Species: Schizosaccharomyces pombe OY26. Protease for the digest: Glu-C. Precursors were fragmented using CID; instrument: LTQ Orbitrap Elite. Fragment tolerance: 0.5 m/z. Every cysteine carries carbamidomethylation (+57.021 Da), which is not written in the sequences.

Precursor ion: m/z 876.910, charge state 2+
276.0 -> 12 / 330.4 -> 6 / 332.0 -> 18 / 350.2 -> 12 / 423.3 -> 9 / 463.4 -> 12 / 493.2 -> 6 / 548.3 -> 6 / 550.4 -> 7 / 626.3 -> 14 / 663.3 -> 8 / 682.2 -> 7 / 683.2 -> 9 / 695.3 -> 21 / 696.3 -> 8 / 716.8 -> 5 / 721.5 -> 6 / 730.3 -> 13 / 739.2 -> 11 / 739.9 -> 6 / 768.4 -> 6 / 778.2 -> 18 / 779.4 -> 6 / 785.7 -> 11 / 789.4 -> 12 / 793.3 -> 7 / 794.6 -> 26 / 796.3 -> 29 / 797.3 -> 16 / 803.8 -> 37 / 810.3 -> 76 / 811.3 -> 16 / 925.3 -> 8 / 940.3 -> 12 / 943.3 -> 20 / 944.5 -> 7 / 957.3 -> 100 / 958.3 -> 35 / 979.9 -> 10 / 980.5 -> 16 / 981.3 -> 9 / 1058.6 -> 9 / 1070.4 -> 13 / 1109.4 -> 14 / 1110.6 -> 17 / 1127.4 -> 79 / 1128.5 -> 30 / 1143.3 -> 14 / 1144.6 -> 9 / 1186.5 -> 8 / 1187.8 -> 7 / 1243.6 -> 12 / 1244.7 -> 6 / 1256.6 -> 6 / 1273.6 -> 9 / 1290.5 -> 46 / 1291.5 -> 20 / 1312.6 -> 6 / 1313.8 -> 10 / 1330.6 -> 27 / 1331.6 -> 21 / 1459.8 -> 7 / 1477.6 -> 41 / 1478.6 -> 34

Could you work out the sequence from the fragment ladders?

A precursor at m/z 876.910 with charge 2+ means a neutral mass of 1751.805 Da.

The y series goes from the C-terminus, and its starting value is water plus a proton (19.018):
y2 276.0: +257.0 = possibly A + W, or C(+57.02) + P, or E + K/Q, or R + T (order not shown)
y3 423.3: +147.3 = F
y 695.3: +272.0 = a gap, left open
y 810.3: +115.0 = D
y 957.3: +147.0 = F
y 1070.4: +113.1 = L/I
y 1127.4: +57.0 = G
y 1290.5: +163.1 = Y
Spacing between the final y ion and MH+: 462.3 = a gap, left open

With a proton (1.007) as the starting point, the b ladder from the N-terminus reads:
b 350.2: +349.2 = possibly W + Y (order not shown)
b 626.3: +276.1 = possibly E + F, or E + M(+15.99), or L/I + Y (order not shown)
b 683.2: +56.9 = G
b 796.3: +113.1 = L/I
b 943.3: +147.0 = F
b 1186.5: +243.2 = possibly D + K/Q, or E + N, or G + W, or R + S (order not shown)
b 1243.6: +57.1 = G
b 1330.6: +87.0 = S
b 1477.6: +147.0 = F
Gap from the last b ion to MH+ - H2O: 257.2 = possibly A + W, or C(+57.02) + P, or E + K/Q, or R + T (order not shown)

Across the two ladders, b 350.2 to the complement of y 1290.5: 113.1 = L/I
Across the two ladders, b 1186.5 to the complement of y 695.3: 128.0 = K/Q

These singly charged ions give only part of the sequence: <349.2>LYGLFD(K/Q)GSF<257.0>. Any L could be I.

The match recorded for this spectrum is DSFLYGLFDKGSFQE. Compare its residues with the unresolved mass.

349.2: DSF, 349.127 by calculation
257.0: QE, 257.101 by calculation
The peptide's calculated mass is 1751.804 Da.

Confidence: 0.99
Ion assignments: 276.0 = y2 | 332.0 = b3-H2O | 350.2 = b3 | 423.3 = y3 | 493.2 = y4-NH3 | 626.3 = b5 | 683.2 = b6 | 695.3 = y6 | 696.3 = y6 M+1 | 768.4 = a7 | 778.2 = b7-H2O | 793.3 = y7-NH3 | 796.3 = b7 | 797.3 = b7 M+1 | 803.8 = b14^2 | 810.3 = y7 | 811.3 = y7 M+1 | 925.3 = b8-H2O | 940.3 = y8-NH3 | 943.3 = b8 | 944.5 = b8 M+1 | 957.3 = y8 | 958.3 = y8 M+1 | 1070.4 = y9 | 1109.4 = y10-H2O | 1127.4 = y10 | 1128.5 = y10 M+1 | 1186.5 = b10 | 1243.6 = b11 | 1244.7 = b11 M+1 | 1290.5 = y11 | 1291.5 = y11 M+1 | 1312.6 = b12-H2O | 1330.6 = b12 | 1331.6 = b12 M+1 | 1477.6 = b13 | 1478.6 = b13 M+1